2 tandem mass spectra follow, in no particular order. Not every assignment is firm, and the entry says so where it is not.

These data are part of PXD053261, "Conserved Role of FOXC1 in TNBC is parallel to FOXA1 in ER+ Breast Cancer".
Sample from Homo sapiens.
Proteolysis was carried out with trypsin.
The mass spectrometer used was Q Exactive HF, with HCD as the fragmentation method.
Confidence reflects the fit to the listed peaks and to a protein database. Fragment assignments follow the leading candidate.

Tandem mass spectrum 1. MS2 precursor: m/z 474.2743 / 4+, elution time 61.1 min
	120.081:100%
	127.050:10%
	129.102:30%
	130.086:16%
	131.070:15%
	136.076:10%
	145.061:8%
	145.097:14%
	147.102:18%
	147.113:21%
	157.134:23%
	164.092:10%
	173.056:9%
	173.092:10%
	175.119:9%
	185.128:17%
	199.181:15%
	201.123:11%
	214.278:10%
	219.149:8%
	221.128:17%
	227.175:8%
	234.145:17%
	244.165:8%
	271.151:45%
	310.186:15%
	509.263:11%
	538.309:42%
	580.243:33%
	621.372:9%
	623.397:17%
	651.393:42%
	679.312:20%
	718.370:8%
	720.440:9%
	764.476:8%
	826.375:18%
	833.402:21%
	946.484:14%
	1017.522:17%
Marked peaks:
| m/z | ion |
|---|---|
| 147.113 | y1 |
| 718.370 | y6 |
| 833.402 | y7 |
| 946.484 | y8 |
| 1017.522 | y9 |
| 509.263 | y9²⁺ |
| 136.076 | b2²⁺ |
| 538.309 | b5 |
| 651.393 | b6 |
| 764.476 | b7 |
| 130.086 | y1-NH3 |
| 201.123 | y2-NH3 |
| 129.102 | a1 |
Interpretation: (+27.99)-KNPLGLIIALDENKEAK 75%

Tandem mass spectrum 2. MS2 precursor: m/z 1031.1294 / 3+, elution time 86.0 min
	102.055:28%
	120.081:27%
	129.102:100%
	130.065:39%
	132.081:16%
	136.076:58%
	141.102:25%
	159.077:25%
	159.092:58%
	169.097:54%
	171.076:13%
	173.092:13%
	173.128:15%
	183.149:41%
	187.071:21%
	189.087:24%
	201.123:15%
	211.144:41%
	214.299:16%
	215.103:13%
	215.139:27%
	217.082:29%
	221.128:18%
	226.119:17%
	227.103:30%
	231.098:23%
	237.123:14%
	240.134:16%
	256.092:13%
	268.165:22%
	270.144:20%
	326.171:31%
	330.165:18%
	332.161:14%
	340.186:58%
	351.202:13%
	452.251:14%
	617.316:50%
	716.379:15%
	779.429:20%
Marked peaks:
| m/z | ion |
|---|---|
| 102.055 | immonium E |
| 120.081 | immonium F |
| 136.076 | immonium Y |
Interpretation: TTGRRSSGHSEYSDSEGHSGFSQRPHSR via the M+2 peak 35%; alternatively TTGRRSSGHSEYSDSEGHSGFSQ(+0.98)RPHSR via the M+1 peak 15%
A deamidated peptide is hard to tell from a heavier isotope of the unmodified one.